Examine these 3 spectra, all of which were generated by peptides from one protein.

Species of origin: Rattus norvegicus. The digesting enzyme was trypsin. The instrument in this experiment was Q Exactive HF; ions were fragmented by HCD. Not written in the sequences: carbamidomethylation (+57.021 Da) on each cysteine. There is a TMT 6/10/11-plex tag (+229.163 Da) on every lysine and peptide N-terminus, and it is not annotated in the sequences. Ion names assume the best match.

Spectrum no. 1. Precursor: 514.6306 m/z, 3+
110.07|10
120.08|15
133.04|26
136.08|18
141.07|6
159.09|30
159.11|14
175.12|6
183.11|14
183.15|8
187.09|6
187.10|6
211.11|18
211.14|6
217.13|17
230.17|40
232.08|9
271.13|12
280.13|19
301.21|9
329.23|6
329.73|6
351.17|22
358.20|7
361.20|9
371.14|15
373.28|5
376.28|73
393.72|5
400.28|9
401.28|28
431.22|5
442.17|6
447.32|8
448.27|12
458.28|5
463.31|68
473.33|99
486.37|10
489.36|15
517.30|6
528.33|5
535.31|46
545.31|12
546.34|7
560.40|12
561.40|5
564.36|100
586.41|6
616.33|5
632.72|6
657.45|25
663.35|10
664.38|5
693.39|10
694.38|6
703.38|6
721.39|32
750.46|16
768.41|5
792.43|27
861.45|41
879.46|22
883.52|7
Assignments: 120.08 -> imm F | 159.09 -> imm W | 230.17 -> cleaved tag | 301.21 -> b1 | 376.28 -> y1 | 463.31 -> y2 | 517.30 -> b3-H2O | 535.31 -> b3 | 546.34 -> y3-H2O | 564.36 -> y3 | 693.39 -> a4 | 703.38 -> b4-H2O | 721.39 -> b4 | 750.46 -> y5 | 792.43 -> b5 | 861.45 -> b6-H2O | 879.46 -> b6
Suggested sequence: AFSWASVTSK - 0.99

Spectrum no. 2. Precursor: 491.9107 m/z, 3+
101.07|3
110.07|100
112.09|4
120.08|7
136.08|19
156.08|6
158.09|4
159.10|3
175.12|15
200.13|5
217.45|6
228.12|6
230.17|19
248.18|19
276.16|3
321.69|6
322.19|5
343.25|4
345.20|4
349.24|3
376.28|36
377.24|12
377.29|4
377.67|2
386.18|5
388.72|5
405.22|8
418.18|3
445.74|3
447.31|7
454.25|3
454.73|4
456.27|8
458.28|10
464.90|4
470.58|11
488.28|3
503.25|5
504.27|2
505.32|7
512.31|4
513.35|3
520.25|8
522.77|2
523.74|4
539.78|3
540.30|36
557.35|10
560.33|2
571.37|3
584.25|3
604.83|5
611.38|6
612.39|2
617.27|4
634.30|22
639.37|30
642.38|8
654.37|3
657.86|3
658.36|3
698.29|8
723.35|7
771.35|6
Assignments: 110.07 -> imm H | 112.09 -> imm R-NH3 | 120.08 -> imm F | 136.08 -> imm Y | 158.09 -> y1-NH3 | 175.12 -> y1 | 230.17 -> cleaved tag | 322.19 -> y2 | 349.24 -> a1 | 377.24 -> b1 | 386.18 -> y6-CH4SO(2+) | 388.72 -> b4(2+) | 405.22 -> y3-CH4SO | 418.18 -> y6(2+) | 445.74 -> b5(2+) | 470.58 -> precursor-CH4SO(3+) | 503.25 -> b6(2+) | 512.31 -> a2 | 520.25 -> y4-CH4SO | 540.30 -> b2 | 584.25 -> y4 | 611.38 -> a3 | 634.30 -> y5-CH4SO | 639.37 -> b3 | 698.29 -> y5 | 771.35 -> y6-CH4SO
Suggested sequence: FYVHNDM[Oxidation]FR - 0.99

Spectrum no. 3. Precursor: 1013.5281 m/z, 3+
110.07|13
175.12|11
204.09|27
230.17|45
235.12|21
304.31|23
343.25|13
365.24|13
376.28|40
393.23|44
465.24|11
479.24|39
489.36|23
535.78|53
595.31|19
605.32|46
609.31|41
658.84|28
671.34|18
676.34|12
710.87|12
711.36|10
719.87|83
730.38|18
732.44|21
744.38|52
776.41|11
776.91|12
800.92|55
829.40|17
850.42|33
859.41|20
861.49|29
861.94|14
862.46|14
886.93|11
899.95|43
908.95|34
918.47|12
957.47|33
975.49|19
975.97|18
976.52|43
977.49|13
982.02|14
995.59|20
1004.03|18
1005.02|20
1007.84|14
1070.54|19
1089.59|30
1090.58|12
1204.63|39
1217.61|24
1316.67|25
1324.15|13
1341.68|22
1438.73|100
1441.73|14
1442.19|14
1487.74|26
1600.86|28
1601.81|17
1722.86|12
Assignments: 110.07 -> imm H | 230.17 -> cleaved tag | 235.12 -> internal-PH | 365.24 -> a1 | 376.28 -> y1 | 393.23 -> b1 | 479.24 -> b6(2+) | 489.36 -> y2 | 535.78 -> b7(2+) | 605.32 -> b3 | 609.31 -> b8(2+) | 658.84 -> b9(2+) | 671.34 -> y9(2+) | 710.87 -> y10-H2O(2+) | 711.36 -> y10-NH3(2+) | 719.87 -> y10(2+) | 732.44 -> y4 | 744.38 -> b11(2+) | 776.41 -> y11(2+) | 776.91 -> y11(2+) isotope | 800.92 -> b12(2+) | 829.40 -> b5 | 861.49 -> y5 | 861.94 -> y13(2+) | 957.47 -> b6 | 975.49 -> b15(2+) | 976.52 -> y6 | 1007.84 -> precursor-NH3(3+) | 1070.54 -> b7 | 1089.59 -> y7 | 1204.63 -> y8 | 1217.61 -> b8 | 1316.67 -> b9 | 1341.68 -> y9 | 1438.73 -> y10 | 1487.74 -> b11 | 1722.86 -> y13
Suggested sequence: YPDSHQLFVGNLPHDIDENELK - 0.99

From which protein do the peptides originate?
G3BP stress granule assembly factor 2 (G3bp2, A0ABK0L449).

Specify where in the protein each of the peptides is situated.
FYVHNDMFR (141-149), AFSWASVTSK (260-269), YPDSHQLFVGNLPHDIDENELK (344-365).

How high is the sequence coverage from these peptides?
41 of 499 residues; coverage 8%.